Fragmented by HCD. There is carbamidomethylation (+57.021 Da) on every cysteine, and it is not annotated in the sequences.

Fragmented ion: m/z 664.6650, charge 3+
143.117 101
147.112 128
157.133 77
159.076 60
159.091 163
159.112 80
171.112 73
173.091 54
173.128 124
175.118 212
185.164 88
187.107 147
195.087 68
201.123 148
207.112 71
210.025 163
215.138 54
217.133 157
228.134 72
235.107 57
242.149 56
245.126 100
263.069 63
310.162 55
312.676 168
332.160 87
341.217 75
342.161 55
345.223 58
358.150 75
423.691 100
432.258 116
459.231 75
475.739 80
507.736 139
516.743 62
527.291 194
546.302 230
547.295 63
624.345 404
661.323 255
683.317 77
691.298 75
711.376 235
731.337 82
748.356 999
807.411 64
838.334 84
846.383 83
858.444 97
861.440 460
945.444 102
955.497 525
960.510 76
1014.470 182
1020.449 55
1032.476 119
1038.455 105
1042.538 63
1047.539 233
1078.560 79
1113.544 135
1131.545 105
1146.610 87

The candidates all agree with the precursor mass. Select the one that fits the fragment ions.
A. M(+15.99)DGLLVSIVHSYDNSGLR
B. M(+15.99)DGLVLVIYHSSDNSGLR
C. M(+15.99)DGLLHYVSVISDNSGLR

C
For the b and y ions, the match counts are 6 for A, 7 for B and 19 for C.

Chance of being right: 99%
Annotation: y1 at 175.118; y3 at 345.223; y4 at 432.258; y5 at 546.302; y6 at 661.323; y7 at 748.356; y8 at 861.440; y9 at 960.510; y10 at 1047.539; y11 at 1146.610; b2 at 263.069; b6 at 683.317; b6++ at 342.161; b7 at 846.383; b7++ at 423.691; b8 at 945.444; b9 at 1032.476; b9++ at 516.743; b10 at 1131.545; y7-NH3 at 731.337; b9-H2O at 1014.470; b9-H2O++ at 507.736; b10-H2O at 1113.544; int. GL-CO at 143.117; int. VS-CO at 159.112; int. GL at 171.112; int. IS-CO at 173.128; int. VS at 187.107; int. IS at 201.123